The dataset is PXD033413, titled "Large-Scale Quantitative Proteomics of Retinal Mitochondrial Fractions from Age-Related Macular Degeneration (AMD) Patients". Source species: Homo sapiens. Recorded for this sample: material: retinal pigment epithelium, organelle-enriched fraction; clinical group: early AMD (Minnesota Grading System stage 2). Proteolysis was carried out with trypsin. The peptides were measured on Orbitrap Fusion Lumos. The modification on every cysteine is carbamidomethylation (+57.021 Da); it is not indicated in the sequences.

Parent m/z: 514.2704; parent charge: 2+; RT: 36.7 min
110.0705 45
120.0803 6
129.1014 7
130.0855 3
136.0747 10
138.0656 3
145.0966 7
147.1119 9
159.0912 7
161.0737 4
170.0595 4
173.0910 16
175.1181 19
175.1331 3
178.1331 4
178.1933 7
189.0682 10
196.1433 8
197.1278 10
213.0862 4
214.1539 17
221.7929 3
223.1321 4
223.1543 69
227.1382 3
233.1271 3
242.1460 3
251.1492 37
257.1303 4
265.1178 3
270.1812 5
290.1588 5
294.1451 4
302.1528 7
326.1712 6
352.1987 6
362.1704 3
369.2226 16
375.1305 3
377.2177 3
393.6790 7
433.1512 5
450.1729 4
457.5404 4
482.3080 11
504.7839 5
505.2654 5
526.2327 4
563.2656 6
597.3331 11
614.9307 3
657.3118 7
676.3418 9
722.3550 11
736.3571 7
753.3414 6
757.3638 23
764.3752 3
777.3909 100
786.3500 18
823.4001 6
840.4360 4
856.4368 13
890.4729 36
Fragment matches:
y(1)	175.1181
y(3)	450.1729
y(5)	676.3418
y(6)	777.3909
y(7)	890.4729
b(2)	251.1492
b(3)	352.1987
y(3)-NH3	433.1512
a(2)	223.1543
precursor-H2O++	505.2654
Imm-H	110.0705
Peptide candidates:
1) HITLLCDR - high, 99%
Molecular formula: C43H74N14O13S; Calculated mass: 1026.5280 Da; Error: -1.8 ppm; Bond coverage: 5 of 7; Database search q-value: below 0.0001; Order taken from the database: C6-D7